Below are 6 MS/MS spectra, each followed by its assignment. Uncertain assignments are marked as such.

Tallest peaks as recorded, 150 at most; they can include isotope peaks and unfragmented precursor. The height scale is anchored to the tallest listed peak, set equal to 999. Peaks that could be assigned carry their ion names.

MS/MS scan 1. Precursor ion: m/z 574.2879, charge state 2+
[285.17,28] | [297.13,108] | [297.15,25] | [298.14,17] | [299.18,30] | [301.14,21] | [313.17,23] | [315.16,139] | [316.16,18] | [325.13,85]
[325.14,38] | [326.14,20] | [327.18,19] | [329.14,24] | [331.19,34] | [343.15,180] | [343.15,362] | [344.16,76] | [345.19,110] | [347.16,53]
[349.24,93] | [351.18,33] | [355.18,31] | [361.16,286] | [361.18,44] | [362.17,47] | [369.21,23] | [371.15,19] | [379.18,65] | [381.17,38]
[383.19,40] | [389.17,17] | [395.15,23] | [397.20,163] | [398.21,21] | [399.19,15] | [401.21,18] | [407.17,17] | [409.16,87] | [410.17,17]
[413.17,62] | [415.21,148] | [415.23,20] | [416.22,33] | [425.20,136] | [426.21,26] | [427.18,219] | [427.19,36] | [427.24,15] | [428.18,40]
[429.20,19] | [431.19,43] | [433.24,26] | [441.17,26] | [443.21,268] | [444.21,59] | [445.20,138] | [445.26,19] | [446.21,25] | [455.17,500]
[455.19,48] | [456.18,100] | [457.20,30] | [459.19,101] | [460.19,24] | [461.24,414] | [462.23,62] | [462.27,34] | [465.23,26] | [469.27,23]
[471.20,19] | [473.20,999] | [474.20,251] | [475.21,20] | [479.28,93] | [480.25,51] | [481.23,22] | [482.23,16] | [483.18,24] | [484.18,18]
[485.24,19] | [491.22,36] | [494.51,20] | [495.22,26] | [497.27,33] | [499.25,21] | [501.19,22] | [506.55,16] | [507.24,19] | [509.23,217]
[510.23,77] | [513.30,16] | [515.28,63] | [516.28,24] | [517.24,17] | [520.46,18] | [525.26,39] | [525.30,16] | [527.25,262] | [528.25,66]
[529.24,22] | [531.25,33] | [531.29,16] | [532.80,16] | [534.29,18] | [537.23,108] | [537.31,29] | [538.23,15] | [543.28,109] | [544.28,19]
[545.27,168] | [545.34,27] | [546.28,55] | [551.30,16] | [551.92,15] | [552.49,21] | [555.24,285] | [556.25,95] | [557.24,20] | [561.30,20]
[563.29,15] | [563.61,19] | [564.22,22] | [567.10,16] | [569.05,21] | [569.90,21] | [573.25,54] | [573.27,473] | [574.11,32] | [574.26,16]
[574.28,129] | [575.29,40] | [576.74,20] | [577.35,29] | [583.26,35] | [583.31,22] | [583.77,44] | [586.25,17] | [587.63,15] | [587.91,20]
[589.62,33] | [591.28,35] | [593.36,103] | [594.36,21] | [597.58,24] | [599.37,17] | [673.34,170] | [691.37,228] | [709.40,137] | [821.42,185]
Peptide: unassigned
Neutral mass: 1146.561 Da

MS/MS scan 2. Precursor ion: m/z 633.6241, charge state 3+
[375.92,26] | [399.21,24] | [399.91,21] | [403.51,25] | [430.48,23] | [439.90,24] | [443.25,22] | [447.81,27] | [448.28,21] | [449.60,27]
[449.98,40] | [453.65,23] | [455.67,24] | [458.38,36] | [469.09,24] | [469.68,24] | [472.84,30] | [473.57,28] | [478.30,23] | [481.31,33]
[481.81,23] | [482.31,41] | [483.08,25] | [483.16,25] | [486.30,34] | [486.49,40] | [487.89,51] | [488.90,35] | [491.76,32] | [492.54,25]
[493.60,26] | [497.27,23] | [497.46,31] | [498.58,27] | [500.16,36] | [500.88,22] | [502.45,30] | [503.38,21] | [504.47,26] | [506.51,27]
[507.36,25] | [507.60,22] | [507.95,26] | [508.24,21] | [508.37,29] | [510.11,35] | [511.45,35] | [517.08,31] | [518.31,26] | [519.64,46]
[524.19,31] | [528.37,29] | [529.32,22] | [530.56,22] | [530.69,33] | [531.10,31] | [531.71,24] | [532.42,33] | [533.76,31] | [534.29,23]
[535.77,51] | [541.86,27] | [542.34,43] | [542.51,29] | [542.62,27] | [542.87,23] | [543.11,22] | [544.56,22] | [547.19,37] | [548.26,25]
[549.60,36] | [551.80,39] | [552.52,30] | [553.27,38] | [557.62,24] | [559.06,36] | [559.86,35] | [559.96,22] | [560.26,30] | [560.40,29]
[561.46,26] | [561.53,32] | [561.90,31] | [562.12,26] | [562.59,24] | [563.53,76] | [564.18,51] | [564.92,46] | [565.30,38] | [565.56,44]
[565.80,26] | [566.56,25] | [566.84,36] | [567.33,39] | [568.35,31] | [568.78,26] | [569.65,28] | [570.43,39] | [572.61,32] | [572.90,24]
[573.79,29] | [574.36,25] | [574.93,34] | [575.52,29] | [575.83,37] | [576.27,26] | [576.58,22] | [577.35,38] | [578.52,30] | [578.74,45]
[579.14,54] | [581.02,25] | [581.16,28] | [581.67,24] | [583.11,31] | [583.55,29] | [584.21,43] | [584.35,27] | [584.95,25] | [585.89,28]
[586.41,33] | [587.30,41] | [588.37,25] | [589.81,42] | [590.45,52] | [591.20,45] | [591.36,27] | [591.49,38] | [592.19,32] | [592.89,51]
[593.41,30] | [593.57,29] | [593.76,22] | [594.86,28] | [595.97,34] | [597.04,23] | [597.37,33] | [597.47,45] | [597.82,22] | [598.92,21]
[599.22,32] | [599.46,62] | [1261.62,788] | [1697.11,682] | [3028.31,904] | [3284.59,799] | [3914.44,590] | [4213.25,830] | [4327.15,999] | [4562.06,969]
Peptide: unknown
Neutral mass: 1897.850 Da

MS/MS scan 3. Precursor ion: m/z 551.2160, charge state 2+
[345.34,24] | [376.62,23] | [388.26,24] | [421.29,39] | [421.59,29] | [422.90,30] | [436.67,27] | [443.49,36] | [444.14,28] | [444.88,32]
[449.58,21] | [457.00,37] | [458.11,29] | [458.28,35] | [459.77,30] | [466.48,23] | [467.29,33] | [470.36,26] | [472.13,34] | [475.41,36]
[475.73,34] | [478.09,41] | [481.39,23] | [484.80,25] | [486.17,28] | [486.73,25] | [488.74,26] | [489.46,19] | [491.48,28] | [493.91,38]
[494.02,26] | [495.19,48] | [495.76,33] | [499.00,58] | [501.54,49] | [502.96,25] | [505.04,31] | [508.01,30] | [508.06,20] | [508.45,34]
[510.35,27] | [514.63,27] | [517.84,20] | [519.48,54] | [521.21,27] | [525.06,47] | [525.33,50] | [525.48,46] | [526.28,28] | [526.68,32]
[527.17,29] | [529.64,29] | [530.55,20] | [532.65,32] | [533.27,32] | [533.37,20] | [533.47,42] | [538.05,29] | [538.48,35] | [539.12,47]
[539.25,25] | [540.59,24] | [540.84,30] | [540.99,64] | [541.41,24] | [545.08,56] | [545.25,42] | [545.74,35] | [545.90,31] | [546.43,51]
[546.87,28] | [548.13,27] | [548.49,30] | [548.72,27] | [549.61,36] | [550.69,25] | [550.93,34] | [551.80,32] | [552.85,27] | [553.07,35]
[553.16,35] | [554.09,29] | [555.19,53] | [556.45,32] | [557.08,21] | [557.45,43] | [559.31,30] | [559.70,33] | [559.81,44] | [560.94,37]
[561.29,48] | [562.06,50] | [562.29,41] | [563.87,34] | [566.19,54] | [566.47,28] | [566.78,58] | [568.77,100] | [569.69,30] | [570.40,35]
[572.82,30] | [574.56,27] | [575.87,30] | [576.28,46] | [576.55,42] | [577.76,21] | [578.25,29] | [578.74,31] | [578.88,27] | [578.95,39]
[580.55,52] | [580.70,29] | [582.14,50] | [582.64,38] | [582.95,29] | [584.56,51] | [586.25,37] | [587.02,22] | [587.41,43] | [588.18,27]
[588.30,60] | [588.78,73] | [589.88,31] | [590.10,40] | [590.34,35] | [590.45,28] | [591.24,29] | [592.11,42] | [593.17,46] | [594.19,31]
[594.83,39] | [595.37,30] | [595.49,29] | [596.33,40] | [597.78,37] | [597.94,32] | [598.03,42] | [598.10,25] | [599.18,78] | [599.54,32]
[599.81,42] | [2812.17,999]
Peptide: none found
Neutral mass: 1100.417 Da

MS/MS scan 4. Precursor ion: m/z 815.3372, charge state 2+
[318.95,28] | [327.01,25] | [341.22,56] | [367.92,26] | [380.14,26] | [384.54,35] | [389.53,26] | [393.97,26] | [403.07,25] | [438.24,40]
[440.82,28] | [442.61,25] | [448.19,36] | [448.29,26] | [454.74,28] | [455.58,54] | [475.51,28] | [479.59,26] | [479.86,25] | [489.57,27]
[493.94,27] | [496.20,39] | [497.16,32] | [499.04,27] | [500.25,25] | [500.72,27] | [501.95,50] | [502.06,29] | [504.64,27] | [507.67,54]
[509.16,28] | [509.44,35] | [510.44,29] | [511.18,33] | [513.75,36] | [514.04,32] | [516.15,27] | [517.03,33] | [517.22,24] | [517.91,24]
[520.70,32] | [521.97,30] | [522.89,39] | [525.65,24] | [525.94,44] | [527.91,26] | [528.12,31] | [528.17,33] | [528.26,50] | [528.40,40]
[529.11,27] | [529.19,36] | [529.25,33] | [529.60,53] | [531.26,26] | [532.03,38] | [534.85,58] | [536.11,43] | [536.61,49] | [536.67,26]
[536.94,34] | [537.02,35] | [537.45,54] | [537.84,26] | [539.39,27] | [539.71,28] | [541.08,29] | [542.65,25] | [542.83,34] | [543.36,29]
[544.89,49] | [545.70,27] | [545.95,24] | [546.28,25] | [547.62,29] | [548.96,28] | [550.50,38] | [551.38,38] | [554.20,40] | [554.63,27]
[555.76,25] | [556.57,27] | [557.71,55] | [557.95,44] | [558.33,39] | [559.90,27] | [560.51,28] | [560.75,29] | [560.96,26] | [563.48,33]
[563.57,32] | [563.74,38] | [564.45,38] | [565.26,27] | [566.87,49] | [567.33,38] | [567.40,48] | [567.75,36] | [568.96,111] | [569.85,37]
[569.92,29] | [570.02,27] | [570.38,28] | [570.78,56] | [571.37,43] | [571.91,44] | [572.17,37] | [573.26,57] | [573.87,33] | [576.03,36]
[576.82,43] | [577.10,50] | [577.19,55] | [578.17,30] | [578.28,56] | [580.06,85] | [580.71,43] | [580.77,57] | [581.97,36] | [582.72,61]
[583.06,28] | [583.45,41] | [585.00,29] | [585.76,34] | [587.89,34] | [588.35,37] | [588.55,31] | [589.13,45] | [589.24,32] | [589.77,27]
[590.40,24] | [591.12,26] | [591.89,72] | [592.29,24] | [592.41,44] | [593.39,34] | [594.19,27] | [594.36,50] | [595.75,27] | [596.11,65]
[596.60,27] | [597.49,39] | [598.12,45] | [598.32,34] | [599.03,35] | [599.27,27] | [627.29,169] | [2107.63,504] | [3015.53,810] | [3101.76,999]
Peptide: unknown
Neutral mass: 1628.660 Da

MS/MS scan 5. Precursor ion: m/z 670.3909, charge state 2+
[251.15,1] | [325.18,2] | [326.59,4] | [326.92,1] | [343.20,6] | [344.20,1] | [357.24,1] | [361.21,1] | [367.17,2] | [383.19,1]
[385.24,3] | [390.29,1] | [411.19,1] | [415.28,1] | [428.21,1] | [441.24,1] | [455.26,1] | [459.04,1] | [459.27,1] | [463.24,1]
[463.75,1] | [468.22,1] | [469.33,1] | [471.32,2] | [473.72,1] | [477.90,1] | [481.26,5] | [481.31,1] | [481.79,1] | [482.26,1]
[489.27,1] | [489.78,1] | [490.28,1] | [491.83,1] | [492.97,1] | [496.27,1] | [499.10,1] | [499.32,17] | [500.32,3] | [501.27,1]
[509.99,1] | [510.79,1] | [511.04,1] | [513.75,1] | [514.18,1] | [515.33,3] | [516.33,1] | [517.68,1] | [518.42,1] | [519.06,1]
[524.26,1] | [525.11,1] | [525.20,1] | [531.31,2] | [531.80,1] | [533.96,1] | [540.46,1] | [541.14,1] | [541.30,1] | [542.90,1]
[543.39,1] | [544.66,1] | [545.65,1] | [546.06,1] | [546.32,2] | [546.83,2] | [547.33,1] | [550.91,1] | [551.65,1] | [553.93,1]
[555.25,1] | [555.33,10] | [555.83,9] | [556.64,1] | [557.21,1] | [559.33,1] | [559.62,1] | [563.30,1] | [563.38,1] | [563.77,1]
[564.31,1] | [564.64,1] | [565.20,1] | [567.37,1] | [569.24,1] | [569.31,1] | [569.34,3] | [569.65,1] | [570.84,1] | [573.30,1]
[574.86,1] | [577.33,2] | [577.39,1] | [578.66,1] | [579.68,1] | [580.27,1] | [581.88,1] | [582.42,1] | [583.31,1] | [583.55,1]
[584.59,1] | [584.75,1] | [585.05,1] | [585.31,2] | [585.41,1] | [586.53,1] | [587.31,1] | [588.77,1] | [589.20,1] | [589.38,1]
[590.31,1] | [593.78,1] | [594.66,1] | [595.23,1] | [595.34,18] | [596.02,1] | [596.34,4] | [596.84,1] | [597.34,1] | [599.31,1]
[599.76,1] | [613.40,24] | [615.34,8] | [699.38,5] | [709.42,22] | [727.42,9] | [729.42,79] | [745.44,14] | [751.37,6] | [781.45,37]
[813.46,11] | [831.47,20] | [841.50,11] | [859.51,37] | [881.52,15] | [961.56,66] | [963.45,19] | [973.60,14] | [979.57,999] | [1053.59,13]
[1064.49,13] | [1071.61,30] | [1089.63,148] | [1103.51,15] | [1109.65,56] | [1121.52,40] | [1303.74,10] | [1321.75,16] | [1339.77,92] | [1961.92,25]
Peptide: unidentified
Neutral mass: 1338.767 Da

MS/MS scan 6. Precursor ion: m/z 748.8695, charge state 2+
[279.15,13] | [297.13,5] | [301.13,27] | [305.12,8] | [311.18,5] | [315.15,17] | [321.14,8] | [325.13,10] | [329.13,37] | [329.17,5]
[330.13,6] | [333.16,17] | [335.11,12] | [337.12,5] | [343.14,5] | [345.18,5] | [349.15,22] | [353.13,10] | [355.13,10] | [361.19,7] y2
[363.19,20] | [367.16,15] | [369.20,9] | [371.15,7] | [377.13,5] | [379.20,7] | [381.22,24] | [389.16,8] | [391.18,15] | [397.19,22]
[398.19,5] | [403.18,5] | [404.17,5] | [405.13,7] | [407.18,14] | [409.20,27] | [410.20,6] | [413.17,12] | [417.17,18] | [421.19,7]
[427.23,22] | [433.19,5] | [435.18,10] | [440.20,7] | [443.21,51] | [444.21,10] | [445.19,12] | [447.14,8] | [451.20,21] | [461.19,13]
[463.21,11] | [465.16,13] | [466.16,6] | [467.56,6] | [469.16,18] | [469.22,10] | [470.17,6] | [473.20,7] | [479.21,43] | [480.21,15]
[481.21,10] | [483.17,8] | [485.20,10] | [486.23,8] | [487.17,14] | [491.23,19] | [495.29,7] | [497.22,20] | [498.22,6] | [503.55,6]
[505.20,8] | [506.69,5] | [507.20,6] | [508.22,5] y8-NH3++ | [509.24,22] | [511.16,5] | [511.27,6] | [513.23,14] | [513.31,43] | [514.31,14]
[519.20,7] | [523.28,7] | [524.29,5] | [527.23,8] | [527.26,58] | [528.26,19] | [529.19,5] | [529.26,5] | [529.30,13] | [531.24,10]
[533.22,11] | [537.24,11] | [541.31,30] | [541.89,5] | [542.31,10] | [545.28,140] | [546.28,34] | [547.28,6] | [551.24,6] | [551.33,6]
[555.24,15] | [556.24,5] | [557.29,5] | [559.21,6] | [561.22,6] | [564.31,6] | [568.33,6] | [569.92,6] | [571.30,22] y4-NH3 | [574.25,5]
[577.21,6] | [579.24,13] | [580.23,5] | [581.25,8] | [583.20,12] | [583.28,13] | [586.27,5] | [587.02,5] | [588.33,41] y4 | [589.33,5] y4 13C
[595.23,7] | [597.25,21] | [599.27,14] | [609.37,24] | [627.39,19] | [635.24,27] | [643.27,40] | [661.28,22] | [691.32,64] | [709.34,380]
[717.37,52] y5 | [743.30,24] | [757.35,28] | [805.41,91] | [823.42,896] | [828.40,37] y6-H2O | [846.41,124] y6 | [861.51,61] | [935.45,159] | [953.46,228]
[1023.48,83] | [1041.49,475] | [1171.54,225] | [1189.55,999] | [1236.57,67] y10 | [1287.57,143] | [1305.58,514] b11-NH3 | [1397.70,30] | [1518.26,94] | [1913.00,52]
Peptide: FIFGADEENLWR 70%
Neutral mass: 1495.724 Da

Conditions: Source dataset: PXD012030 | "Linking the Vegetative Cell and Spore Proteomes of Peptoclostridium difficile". Derived from Clostridioides difficile 630. Experimental condition: strain: 630; method: 15N metabolic labelling; ZIC-HILIC fractionation; nanoLC FT-ICR MS/MS. Peptides were generated by digestion with trypsin.